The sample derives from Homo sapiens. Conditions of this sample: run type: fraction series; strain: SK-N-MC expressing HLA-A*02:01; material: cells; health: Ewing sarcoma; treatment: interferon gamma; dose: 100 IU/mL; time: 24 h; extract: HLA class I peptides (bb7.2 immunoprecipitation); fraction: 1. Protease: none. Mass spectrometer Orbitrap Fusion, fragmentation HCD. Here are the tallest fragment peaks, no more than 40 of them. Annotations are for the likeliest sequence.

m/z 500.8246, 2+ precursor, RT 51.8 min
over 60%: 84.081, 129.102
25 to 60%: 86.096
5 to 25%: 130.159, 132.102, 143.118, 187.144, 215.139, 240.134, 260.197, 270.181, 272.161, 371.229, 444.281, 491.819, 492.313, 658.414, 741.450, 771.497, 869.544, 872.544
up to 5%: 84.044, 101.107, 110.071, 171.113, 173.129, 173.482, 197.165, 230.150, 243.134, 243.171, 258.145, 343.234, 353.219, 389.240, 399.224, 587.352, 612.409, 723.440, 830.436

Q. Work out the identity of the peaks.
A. y1+ 132.102, y2+ 260.197, y3+ 389.240, y6+ 658.414, y7+ 771.497, y8+ 872.544, b2+ 230.150, b3+ 343.234, b6+ 612.409, b7+ 741.450, b7++ 371.229, b8+ 869.544, y2-NH3+ 243.171, b7-H2O+ 723.440, a1+ 101.107, precursor-H2O++ 491.819, precursor-NH3++ 492.313, int. LGV 270.181, int. TLG 272.161, int. GVLE 399.224, immonium E-H2O 84.044, immonium K-NH3 84.081, immonium L/I 86.096

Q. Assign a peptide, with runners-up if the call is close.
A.
1. KTLGVLEKI	0.95

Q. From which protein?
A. G2/M phase-specific E3 ubiquitin-protein ligase (G2E3, Q7L622), residues 564 to 572.

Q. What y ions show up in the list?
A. y1, y2, y3, y6, y7 and y8.

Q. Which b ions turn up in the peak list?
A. b2, b3, b6, b7 and b8.

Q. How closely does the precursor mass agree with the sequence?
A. By calculation the m/z is 500.8237, which means an error of +1.8 ppm.